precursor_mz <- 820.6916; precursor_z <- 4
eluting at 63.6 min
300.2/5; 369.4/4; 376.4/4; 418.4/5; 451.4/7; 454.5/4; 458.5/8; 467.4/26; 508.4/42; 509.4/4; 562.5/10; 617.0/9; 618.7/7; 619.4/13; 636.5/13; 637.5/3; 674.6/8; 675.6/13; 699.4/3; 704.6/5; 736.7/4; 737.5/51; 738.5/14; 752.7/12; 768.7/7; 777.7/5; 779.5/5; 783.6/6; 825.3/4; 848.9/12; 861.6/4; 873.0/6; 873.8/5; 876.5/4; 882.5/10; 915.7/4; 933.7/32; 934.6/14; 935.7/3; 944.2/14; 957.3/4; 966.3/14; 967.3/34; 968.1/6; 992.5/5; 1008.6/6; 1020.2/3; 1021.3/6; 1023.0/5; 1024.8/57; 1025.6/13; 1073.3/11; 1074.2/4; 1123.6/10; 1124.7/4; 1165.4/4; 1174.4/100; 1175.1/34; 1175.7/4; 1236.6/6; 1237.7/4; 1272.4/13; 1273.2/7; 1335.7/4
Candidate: (itraq8)-IDM(ox)NLTDLLGELQRDPW(ox)PVTQGK(itraq8) (moderate) / (itraq8)-IDM(ox)NLTDLLGELQRDP(ox)WPVTQGK(itraq8) (very weak)
The fragments leave the site open.
Assigned peaks (best match):
300.2/5 (unknown); 369.4/4 (y4(2+)); 376.4/4 (unknown); 418.4/5 (b1); 451.4/7 (y1); 454.5/4 (unknown); 458.5/8 (unknown); 467.4/26 (y6(2+)); 508.4/42 (y2); 509.4/4 (y2 M+1); 562.5/10 (b7(2+)); 617.0/9 (y8(2+)); 618.7/7 (unknown); 619.4/13 (unknown); 636.5/13 (y3); 637.5/3 (y3 M+1); 674.6/8 (unknown); 675.6/13 (b9(2+)); 699.4/3 (unknown); 704.6/5 (unknown); 736.7/4 (unknown); 737.5/51 (y4); 738.5/14 (y4 M+1); 752.7/12 (y10(2+)); 768.7/7 (b11(2+)); 777.7/5 (unknown); 779.5/5 (unknown); 783.6/6 (unknown); 825.3/4 (unknown); 848.9/12 (unknown); 861.6/4 (unknown); 873.0/6 (y12(2+)); 873.8/5 (unknown); 876.5/4 (unknown); 882.5/10 (unknown); 915.7/4 (unknown); 933.7/32 (y6); 934.6/14 (y6 M+1); 935.7/3 (unknown); 944.2/14 (unknown); 957.3/4 (unknown); 966.3/14 (y14(2+)); 967.3/34 (b14(2+)); 968.1/6 (unknown); 992.5/5 (unknown); 1008.6/6 (b6); 1020.2/3 (unknown); 1021.3/6 (unknown); 1023.0/5 (unknown); 1024.8/57 (b15(2+)); 1025.6/13 (unknown); 1073.3/11 (b16(2+)); 1074.2/4 (unknown); 1123.6/10 (b7); 1124.7/4 (b7 M+1); 1165.4/4 (unknown); 1174.4/100 (b17(2+)); 1175.1/34 (unknown); 1175.7/4 (unknown); 1236.6/6 (b8); 1237.7/4 (b8 M+1); 1272.4/13 (b19(2+)); 1273.2/7 (unknown); 1335.7/4 (unknown)

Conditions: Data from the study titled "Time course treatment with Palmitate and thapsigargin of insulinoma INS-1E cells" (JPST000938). Organism of origin: Rattus rattus. Sample conditions: material: INS-1E insulinoma cells; strain: INS-1E. For digestion, trypsin was used. Fragmentation by CID; spectra measured on LTQ Orbitrap Velos. The fragment scans are low resolution (about ±0.5 m/z).